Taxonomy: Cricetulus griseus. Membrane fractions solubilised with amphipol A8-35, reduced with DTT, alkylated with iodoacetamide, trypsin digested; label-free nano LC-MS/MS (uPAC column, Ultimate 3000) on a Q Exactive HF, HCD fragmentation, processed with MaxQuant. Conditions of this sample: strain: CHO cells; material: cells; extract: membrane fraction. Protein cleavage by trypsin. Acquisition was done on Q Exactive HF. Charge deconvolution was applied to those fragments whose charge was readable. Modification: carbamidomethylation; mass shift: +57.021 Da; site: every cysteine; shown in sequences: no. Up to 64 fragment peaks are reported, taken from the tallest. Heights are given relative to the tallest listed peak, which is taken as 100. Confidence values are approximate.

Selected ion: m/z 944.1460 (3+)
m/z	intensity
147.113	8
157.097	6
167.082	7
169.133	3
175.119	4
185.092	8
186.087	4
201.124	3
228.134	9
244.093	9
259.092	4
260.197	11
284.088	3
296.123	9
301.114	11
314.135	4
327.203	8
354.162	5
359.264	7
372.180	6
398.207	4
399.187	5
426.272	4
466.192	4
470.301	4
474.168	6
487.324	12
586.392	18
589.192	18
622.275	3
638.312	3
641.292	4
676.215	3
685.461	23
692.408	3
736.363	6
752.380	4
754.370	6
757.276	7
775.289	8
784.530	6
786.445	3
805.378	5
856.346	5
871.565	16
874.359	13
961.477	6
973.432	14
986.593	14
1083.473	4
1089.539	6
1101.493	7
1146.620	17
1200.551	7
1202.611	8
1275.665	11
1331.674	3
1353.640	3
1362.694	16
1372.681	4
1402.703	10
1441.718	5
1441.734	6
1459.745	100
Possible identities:
#1 GQDSTLGLSLNEGVPSECDSVVVQVLK - 0.99
Chemical formula: C119H200N32O45S
Calculated mass: 2829.4066 Da
Precursor error: +3.4 ppm
Share of listed intensity explained: 69%
Backbone bonds with an ion: 15 of 26
Protein: Fatty-acid amide hydrolase 1 (Faah, G3GYM8)
Taxon: Cricetulus griseus
Peaks accounted for: {"y1+": 147.113, "int GV": 157.097, "int PS-H2O": 167.082, "int PS": 185.092, "b2+": 186.087, "int LS": 201.124, "int LN": 228.134, "int QD": 244.093, "y2+": 260.197, "b3-NH3+": 284.088, "int PSE-H2O": 296.123, "b3+": 301.114, "int PSE": 314.135, "int VVQ": 327.203, "y3+": 359.264, "int VVVQ": 426.272, "y4-NH3+": 470.301, "int PSEC": 474.168, "y4+": 487.324, "y5+": 586.392, "int PSECD": 589.192, "b7-H2O+": 641.292, "y6+": 685.461, "b8-H2O+": 754.370, "y7+": 784.530, "y8+": 871.565, "y9+": 986.593, "y10+": 1146.620, "y11+": 1275.665, "y12+": 1362.694, "y13-H2O+": 1441.734, "y13+": 1459.745}